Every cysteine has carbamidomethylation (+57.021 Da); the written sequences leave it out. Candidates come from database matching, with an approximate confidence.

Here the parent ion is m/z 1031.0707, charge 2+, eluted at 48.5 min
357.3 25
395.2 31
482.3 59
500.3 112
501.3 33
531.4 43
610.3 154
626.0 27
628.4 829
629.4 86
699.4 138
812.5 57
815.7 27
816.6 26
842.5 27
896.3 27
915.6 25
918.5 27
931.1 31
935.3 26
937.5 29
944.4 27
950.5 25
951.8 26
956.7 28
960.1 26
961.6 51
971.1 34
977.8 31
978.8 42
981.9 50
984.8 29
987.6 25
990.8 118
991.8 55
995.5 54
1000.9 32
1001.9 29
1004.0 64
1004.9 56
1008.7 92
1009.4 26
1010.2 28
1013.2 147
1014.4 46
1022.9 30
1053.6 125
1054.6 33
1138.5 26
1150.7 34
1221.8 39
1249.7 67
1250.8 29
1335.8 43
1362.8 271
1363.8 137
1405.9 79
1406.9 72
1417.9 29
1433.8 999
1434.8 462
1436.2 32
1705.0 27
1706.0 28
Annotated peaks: 531.4 y5 | 628.4 y6 +P | 699.4 y7 +A | 812.5 y8 +L | 1008.7 y10 +PV | 1705.0 y16 | 931.1 y17^2+ +R | 987.6 y18^2+ +L | 357.3 b3 +SLR | 1053.6 b9 | 1150.7 b10 +P | 1249.7 b11 +V | 1362.8 b12 +L | 1433.8 b13 +A | 1221.8 a11 | 1405.9 a13 | 629.4 y6 isotope | 1054.6 b9 isotope | 1250.8 b11 isotope | 1363.8 b12 isotope | 1434.8 b13 isotope | 1706.0 y16 isotope
Assignment: SLRPEIENNPVLAPPSLSK
ID confidence: confident
Modifications: none | Monoisotopic mass: 2060.1266 Da | Precursor mass error: +0.1 ppm | Share of listed intensity explained: 66% | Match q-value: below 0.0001 | From protein: Tyrosine-protein kinase receptor (IGF1R, A0A8C0Z5V2) | Protein positions: 1151-1169 | Neutral mass: 2060.127 Da | Residues whose order the peaks leave open: P4-N9, P15-K19

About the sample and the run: Sample species: Canis lupus familiaris. Digestion was done with trypsin. Run on LTQ Orbitrap Elite, fragmented with CID. MS2 resolution: low (0.5 m/z tolerance).